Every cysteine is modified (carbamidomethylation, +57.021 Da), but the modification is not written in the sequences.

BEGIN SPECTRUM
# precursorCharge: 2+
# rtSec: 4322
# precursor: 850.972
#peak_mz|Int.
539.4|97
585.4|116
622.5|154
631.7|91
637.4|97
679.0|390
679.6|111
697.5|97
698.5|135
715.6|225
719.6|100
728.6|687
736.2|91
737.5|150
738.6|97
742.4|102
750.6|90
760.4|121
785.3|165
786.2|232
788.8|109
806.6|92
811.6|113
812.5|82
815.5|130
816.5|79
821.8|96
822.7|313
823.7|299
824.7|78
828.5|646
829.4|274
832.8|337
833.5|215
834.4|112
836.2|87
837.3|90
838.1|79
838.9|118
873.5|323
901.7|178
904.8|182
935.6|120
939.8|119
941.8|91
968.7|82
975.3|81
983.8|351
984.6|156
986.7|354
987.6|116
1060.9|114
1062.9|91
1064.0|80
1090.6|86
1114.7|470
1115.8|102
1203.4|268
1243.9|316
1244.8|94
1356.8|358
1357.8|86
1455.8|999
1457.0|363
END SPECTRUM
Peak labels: b13 = 1455.8 | y7 = 828.5 | b10 = 1114.7 | b13 13C = 1457.0 | b12 = 1356.8 | b9 = 986.7 | b8 = 873.5 | b11 = 1243.9 | y7 13C = 829.4 | y6 = 715.6 | y6-NH3 = 698.5 | b7 = 760.4 | b9 13C = 987.6 | b7-H2O = 742.4 | b10 13C = 1115.8 | y6-H2O = 697.5 | b11 13C = 1244.8 | y8 = 941.8 | b12 13C = 1357.8 | b9-H2O = 968.7
Suggested sequence: IITTSDEILQELVNL
Reliability: 99%
Mods: none
Elemental formula: C75H129N17O27
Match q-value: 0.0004
Source protein: Flagellar basal-body rod protein FlgG (flgG, P23446)
Measured neutral mass: 1699.929 Da
Residues whose order the peaks leave open: I1-E7, N14-L15

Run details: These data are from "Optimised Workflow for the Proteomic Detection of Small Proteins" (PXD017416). Sample origin: Bacillus subtilis subsp. subtilis str. 168. The protein sample was treated with trypsin for digestion. Precursor fragmentation: CID. Expect fragment mass errors of up to 0.5 m/z.